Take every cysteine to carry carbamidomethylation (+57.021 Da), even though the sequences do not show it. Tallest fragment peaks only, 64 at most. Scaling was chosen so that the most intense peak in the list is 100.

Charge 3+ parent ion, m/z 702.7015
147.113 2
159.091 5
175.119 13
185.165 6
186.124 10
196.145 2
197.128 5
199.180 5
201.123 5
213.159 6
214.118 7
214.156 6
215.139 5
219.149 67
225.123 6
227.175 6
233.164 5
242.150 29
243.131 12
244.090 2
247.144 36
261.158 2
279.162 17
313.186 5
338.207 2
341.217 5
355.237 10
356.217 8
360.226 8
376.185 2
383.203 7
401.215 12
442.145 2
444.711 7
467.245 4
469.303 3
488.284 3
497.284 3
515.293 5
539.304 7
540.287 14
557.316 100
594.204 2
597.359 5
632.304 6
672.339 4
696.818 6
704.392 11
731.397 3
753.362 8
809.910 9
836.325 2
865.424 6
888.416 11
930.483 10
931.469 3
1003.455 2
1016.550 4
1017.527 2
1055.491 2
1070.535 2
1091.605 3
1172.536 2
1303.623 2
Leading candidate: FVLQLLELFDSEDPRER - near certain, 99%
Modified residues: none | Formula: C95H148N24O30 | Calculated monoisotopic mass: 2105.0793 Da | Share of listed intensity explained: 80% | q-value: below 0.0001 | Neutral mass: 2105.083 Da | Stretches of unproven order: F1-V2, L8-F9, S11-E12, P14-E16
Fragment ions: y1 (175.119) | int VL-CO (185.165) | int LL-CO (199.180) | int VL (213.159) | int LQ-CO (214.156) | int LE-CO (215.139) | a2 (219.149) | int LE-H2O (225.123) | int LL (227.175) | int LF-CO (233.164) | int LQ (242.150) | int LE (243.131) | b2 (247.144) | int LF (261.158) | y4++ (279.162) | int LLE-H2O (338.207) | int VLQ (341.217) | int LQL (355.237) | int LLE (356.217) | b3 (360.226) | int LFD (376.185) | int PRE (383.203) | y7++ (444.711) | int LLEL (469.303) | b4 (488.284) | y4-H2O (539.304) | y4-NH3 (540.287) | y4 (557.316) | y10++ (632.304) | y5 (672.339) | y11++ (696.818) | y12++ (753.362) | y13++ (809.910) | y14-NH3++ (865.424) | y7 (888.416) | y15++ (930.483) | y8 (1003.455)

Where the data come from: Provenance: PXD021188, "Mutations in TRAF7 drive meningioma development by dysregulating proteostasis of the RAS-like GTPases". The origin of the sample is Homo sapiens. Protein digestion was performed with trypsin. MS used: Q Exactive HF.